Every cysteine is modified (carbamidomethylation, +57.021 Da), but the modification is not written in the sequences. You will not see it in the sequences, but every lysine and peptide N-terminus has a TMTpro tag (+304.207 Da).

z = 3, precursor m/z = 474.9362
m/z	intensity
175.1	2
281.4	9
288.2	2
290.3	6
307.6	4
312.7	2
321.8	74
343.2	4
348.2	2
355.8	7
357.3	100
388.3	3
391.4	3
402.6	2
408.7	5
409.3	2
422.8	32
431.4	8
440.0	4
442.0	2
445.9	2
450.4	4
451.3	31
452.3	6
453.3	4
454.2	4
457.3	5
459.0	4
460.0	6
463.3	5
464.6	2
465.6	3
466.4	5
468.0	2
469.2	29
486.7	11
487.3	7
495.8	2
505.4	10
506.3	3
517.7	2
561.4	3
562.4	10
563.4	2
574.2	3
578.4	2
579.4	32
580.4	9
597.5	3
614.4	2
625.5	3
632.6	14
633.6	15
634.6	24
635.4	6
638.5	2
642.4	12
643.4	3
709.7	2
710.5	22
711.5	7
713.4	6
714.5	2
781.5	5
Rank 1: AEHAMQK, probability 99%
Elemental formula: C49[13C]14H105N13[15N]4O17S
Theoretical neutral mass: 1421.7946 Da
Bonds covered: 5 of 6
Protein's organism: Homo sapiens
Stretches of unproven order: A1-E2
Annotation:
ion	m/z
b4(2+)	357.3
b3(2+)	321.8
b5(2+)	422.8
y2	579.4
y1	451.3
p-H2O(3+)	469.2
y3	710.5
b3	642.4
b6(2+)	486.7
b2	505.4
y2-NH3	562.4
y2 13C	580.4
y3 13C	711.5
y5(2+)	460.0
y1 13C	452.3
b4	713.4
y4	781.5
y2-H2O	561.4
b3 13C	643.4
y4(2+)	391.4
b2 13C	506.3
y2-NH3 13C	563.4
b4 13C	714.5

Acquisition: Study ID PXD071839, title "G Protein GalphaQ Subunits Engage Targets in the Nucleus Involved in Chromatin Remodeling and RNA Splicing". Sample origin: Homo sapiens. Sample details: strain: HEK293A; material: cells; extract: streptavidin pulldown of biotinylated proteins; multiplexed conditions: Galphaq(Q209L)-TurboID, Galphaq(wild type)-TurboID, TurboID-CaaX control. Proteolytic enzyme: trypsin. Which instrument and fragmentation? Orbitrap Fusion and CID. MS2 resolution: low (0.5 m/z tolerance).